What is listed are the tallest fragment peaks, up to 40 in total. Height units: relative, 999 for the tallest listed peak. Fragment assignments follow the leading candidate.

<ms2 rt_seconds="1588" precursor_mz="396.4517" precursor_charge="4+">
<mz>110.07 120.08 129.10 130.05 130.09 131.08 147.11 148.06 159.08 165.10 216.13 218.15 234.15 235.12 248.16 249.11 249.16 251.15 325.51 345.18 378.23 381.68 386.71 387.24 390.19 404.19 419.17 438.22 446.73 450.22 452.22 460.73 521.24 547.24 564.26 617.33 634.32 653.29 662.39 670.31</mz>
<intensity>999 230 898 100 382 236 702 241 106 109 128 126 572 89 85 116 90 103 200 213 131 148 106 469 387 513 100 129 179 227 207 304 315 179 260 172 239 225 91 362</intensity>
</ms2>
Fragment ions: 110.07 [H immonium] | 120.08 [F immonium] | 129.10 [y(1)-H2O] | 130.09 [y(1)-NH3] | 147.11 [y(1)] | 216.13 [y(2)-H2O] | 234.15 [y(2)] | 235.12 [internal PH] | 251.15 [internal HL] | 345.18 [y(3)-H2O] | 404.19 [b(6) 2+] | 419.17 [b(3)-NH3] | 450.22 [y(4)] | 452.22 [b(7)-NH3 2+] | 460.73 [b(7) 2+] | 547.24 [y(5)-NH3] | 564.26 [y(5)] | 653.29 [b(5)-NH3] | 670.31 [b(5)]
Assignment: KFC[Carbamidomethyl]PHHLVNSESK (99%)
Formula: C69H107N21O20S | Theoretical neutral mass: 1581.7722 Da | Matched intensity: 64% | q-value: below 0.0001 | Protein's organism: Mus musculus | Precursor neutral mass: 1581.778 Da

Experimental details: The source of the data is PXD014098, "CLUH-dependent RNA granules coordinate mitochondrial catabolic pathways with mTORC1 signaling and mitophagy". The sample comes from Mus musculus. Sample details: material: primary hepatocytes; genotype: liver-specific Cluh knockout. Digested with trypsin. Fragmentation by HCD; spectra measured on Q Exactive.